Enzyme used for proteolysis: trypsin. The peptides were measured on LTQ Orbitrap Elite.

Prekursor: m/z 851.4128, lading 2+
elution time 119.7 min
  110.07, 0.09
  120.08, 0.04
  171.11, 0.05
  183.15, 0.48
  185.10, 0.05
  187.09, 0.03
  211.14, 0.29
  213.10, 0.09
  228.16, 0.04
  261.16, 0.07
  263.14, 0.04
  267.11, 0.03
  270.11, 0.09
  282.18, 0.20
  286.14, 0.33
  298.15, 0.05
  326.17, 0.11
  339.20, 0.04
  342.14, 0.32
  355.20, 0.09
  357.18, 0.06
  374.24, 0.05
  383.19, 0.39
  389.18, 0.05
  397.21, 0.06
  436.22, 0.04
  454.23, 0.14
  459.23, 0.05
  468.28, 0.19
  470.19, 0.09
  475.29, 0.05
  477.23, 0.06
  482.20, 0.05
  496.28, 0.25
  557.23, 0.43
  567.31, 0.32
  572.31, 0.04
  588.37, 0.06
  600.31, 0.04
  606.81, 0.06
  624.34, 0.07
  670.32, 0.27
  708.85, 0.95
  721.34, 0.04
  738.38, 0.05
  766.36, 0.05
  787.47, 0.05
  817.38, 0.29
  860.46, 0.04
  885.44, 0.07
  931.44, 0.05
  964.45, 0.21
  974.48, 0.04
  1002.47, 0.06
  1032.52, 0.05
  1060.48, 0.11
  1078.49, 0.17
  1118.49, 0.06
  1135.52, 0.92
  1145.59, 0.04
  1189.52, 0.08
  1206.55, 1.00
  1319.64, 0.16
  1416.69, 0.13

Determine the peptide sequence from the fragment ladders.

In neutral form, the 2+ precursor at m/z 851.4128 has a mass of 1700.811 Da.

y series, reading in from the C-terminus, initial value water plus a proton (19.018):
y(n) 342.14: +323.12 = a gap, perhaps H + W
y(n) 470.19: +128.05 = Q
y(n) 557.23: +87.04 = S
y(n) 670.32: +113.09 = L/I
y(n) 817.38: +147.06 = F
y(n) 964.45: +147.07 = F
y(n) 1078.49: +114.04 = N
y(n) 1135.52: +57.03 = G
y(n) 1206.55: +71.03 = A
y(n) 1319.64: +113.09 = L/I
y(n) 1416.69: +97.05 = P
Spacing between the final y ion and MH+: 285.13 = a gap, perhaps E + R, or V + W

b ladder, read from the N-terminal end, beginning with a proton (1.007):
b2 171.11: +170.10 = a gap, perhaps A + V, or G + L/I
b3 286.14: +115.03 = D
b4 383.19: +97.05 = P
b5 496.28: +113.09 = L/I
b6 567.31: +71.03 = A
b7 624.34: +57.03 = G
b8 738.38: +114.04 = N
b9 885.44: +147.06 = F
b10 1032.52: +147.08 = F

Combined: [170.10 Da]DPLAGNFFLSQ[323.12 Da]. These steps give only the mass of each gap. Leu and Ile weigh the same, so both are written L.

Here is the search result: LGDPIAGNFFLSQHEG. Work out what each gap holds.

170.10 Da is LG, whose residues add up to 170.106.
323.12 Da is HEG, whose residues add up to 323.123.
Whole peptide: calculated 1700.816 Da, measured 1700.811.

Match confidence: confident, 99%
Interpreted peaks: 110.07 immonium H | 120.08 immonium F | 171.11 b2 | 183.15 int(PI-CO) | 211.14 int(PI) | 267.11 int(HE) | 270.11 int(GDP) | 282.18 int(PIA) | 286.14 b3 | 326.17 int(DPI) | 339.20 int(PIAG) | 342.14 y3 | 355.20 a4 | 383.19 b4 | 397.21 int(DPIA) | 468.28 a5 | 470.19 y4 | 482.20 int(SQHE) | 496.28 b5 | 557.23 y5 | 567.31 b6 | 600.31 int(PIAGNF) | 624.34 b7 | 670.32 y6 | 708.85 y13^2+ | 721.34 b8-NH3 | 738.38 b8 | 766.36 y14^2+ | 817.38 y7 | 885.44 b9 | 964.45 y8 | 1032.52 b10 | 1060.48 y9-H2O | 1078.49 y9 | 1118.49 y10-NH3 | 1135.52 y10 | 1189.52 y11-NH3 | 1206.55 y11 | 1319.64 y12 | 1416.69 y13